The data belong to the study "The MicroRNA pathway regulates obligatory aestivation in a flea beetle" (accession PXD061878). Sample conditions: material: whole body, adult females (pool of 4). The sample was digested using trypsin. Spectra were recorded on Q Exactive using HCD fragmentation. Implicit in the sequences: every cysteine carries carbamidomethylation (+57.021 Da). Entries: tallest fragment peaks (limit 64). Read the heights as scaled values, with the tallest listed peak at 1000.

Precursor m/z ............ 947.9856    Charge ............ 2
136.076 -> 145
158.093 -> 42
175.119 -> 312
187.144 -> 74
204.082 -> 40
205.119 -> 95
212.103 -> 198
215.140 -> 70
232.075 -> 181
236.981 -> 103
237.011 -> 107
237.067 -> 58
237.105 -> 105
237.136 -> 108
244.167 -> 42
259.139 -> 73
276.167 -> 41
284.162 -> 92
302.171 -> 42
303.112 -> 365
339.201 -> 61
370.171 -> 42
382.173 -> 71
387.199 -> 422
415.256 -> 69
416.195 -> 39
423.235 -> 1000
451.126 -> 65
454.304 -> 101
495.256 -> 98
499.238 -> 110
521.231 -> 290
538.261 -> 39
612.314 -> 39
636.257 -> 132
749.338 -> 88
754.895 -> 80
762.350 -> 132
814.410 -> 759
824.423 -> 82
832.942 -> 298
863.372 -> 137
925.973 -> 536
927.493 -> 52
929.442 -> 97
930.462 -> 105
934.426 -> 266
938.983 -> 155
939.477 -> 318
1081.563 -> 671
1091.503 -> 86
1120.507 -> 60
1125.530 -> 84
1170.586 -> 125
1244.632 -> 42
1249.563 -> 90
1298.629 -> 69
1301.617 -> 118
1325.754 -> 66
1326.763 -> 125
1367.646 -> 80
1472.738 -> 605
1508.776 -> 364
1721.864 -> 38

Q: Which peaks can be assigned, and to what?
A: 175.119 = y1 +R | 276.167 = y2 +T | 423.235 = y3 +F | 538.261 = y4 +D | 814.410 = y6 +YI | 929.442 = y7 +D | 1170.586 = y10 +GAL | 1298.629 = y11 +Q | 1508.776 = y13 +PI | 754.895 = y13 2+ | 832.942 = y14 2+ +R | 387.199 = b3 +TER | 1081.563 = b10 | 1244.632 = b11 +Y | 1472.738 = b13 +ID | 158.093 = y1-NH3 | 259.139 = y2-NH3 | 521.231 = y4-NH3 | 824.423 = y14-NH3 2+ | 370.171 = b3-NH3 | 938.983 = precursor-H2O 2+ | 939.477 = precursor-NH3 2+ | 339.201 = internal PIQ | 136.076 = imm Y

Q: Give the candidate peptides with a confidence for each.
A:
1) TERPIQGALDYIDFTR, 0.99